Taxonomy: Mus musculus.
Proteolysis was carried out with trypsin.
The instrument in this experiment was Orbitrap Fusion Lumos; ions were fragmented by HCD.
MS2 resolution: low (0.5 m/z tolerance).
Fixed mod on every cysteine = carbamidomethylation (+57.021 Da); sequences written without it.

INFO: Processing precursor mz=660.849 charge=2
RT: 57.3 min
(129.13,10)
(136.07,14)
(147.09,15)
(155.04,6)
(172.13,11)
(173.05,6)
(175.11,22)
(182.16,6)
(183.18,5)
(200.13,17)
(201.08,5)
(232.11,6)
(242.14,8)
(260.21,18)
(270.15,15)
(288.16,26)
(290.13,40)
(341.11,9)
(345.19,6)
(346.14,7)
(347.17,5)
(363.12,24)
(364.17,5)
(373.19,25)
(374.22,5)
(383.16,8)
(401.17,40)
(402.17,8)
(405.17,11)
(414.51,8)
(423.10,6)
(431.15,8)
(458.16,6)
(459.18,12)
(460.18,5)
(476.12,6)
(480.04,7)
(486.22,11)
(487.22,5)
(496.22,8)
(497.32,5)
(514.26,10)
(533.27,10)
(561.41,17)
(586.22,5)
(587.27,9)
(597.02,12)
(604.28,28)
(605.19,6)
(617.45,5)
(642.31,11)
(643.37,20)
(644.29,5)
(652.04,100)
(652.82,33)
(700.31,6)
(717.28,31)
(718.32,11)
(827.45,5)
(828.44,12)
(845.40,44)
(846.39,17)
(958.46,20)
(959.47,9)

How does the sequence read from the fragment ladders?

For the precursor at m/z 660.849 in charge state 2+, the neutral mass is 1319.683 Da.

The y series goes from the C-terminus, and its starting value is water plus a proton (19.018):
y1 175.11: +156.09 = R
y2 290.13: +115.02 = D
y3 405.17: +115.04 = D
y4 533.27: +128.10 = K/Q
y6 717.28: +184.01 = a gap (could be A + L/I, or P + S, in either order)
y7 845.40: +128.12 = K/Q
y8 958.46: +113.06 = L/I
From the last y ion up to MH+: 362.23 = unidentified residues

b-ion series, N-terminus onward, starting at 1.007 (a proton):
b2 200.13: +199.12 = a gap (could be A + K/Q, in either order)
b3 363.12: +162.99 = Y
b4 476.12: +113.00 = L/I

Partial sequence: (199.12 Da)YL(K/Q)(184.01 Da)(K/Q)DDR. Each L may be isoleucine.

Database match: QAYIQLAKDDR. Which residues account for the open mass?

The gap of 199.12 is QA, calculated 199.096.
The gap of 184.01 is LA, calculated 184.121.
The whole peptide comes to 1319.683 Da, against 1319.683 measured.

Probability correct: 99%
Marked peaks: 175.11 y(1) +R, 290.13 y(2) +D, 405.17 y(3) +D, 533.27 y(4) +K, 717.28 y(6) +LA, 845.40 y(7) +Q, 423.10 y(7) 2+, 958.46 y(8) +I, 561.41 y(9) 2+ +Y, 597.02 y(10) 2+ +A, 200.13 b(2) +QA, 363.12 b(3) +Y, 476.12 b(4) +I, 827.45 y(7)-H2O, 182.16 b(2)-H2O, 345.19 b(3)-H2O, 346.14 b(3)-NH3, 458.16 b(4)-H2O, 459.18 b(4)-NH3, 172.13 a(2), 587.27 b(5)-NH3 or y(5)-NH3, 604.28 y(5) or b(5), 652.04 p-H2O 2+, 136.07 immonium Y, 364.17 b(3) isotope, 460.18 b(4)-NH3 isotope, 718.32 y(6) isotope, 846.39 y(7) isotope, 959.47 y(8) isotope